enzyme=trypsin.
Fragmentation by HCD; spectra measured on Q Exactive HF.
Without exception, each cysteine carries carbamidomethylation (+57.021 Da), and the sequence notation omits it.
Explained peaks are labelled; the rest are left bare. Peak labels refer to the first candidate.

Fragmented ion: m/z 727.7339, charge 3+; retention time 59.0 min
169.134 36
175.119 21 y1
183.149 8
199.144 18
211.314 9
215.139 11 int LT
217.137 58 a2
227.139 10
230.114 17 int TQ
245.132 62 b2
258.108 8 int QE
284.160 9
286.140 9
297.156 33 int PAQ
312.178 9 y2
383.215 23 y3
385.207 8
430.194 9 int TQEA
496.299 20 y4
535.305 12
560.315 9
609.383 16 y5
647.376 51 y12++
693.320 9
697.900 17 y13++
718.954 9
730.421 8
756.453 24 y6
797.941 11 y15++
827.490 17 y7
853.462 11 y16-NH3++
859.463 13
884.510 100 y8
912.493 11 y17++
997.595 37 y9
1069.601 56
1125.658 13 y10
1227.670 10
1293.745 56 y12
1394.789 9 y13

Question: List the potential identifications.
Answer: LMLTQEATPAQIGAFLIAHR (very strong)

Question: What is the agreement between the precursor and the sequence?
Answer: Against the calculated m/z of 727.7331, the error is +1.0 ppm.